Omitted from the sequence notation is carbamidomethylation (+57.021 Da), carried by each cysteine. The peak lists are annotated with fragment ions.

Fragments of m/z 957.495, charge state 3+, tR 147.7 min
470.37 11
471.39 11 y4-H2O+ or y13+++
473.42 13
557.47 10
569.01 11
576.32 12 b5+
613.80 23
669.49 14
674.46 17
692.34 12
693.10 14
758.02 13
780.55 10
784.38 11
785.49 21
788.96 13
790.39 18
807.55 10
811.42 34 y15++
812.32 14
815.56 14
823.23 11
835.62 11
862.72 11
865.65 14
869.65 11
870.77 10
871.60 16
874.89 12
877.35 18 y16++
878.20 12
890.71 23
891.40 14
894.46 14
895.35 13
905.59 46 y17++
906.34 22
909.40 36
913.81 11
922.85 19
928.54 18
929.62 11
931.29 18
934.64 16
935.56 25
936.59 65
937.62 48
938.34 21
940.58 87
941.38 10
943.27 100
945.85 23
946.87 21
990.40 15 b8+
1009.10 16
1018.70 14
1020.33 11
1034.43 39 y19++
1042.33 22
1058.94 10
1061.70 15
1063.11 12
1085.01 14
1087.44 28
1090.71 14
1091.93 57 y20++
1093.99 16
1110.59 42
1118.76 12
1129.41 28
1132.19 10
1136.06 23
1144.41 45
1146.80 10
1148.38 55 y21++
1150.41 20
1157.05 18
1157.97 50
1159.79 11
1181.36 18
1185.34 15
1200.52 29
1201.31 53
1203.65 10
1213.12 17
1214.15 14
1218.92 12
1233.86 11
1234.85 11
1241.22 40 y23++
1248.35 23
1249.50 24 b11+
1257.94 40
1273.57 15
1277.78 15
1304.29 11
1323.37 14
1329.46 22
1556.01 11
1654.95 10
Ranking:
  [Carbamyl]-FQAGELDWAGMPLGQLPTESLPTLKK	0.35
Precursor neutral mass: 2869.463 Da

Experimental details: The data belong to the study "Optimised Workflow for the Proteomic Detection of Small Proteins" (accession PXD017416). Sample origin: Bacillus subtilis subsp. subtilis str. 168. Sample conditions: strain: 168 trp+; material: cells; extract: Lys-C digest; method: LTQ Orbitrap Elite, CID. Fragmentation: CID. Fragment m/z values are accurate only to about 0.5.